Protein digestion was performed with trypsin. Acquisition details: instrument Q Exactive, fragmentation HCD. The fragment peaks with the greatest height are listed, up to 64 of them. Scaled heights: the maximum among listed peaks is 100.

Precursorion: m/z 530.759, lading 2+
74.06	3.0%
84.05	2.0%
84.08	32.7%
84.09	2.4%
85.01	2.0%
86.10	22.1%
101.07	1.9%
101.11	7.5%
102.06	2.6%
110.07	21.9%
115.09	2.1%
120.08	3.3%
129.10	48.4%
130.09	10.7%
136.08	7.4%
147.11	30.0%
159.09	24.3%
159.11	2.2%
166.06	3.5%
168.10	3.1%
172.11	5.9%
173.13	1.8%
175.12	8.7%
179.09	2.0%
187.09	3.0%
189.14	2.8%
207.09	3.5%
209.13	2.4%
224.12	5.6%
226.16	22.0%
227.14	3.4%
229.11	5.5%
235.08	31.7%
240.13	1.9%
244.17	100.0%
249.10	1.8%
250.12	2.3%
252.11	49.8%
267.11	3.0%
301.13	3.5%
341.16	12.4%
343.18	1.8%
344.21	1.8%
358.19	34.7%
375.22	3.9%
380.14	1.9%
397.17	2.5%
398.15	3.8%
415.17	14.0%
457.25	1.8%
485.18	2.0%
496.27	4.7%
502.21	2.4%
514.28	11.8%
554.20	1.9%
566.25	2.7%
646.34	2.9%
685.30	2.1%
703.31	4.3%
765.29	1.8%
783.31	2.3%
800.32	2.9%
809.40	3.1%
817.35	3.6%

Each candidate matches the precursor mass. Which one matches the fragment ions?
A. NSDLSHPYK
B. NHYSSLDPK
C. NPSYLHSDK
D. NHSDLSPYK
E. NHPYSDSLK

B, NHYSSLDPK.

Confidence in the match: secure, 99%
Peaks accounted for: imm(K-NH3) = 84.08, imm(L/I) = 86.10, imm(K) = 101.11, imm(H) = 110.07, y1-H2O = 129.10, y1-NH3 = 130.09, imm(Y) = 136.08, y1 = 147.11, a2 = 224.12, y2-H2O = 226.16, y2-NH3 = 227.14, b2-NH3 = 235.08, y2 = 244.17, b2 = 252.11, int HY = 301.13, b3-H2O = 397.17, b3-NH3 = 398.15, b3 = 415.17, b4-NH3 = 485.18, b4 = 502.21, y6 = 646.34, b6-NH3 = 685.30, b7-NH3 = 800.32, y7 = 809.40, b7 = 817.35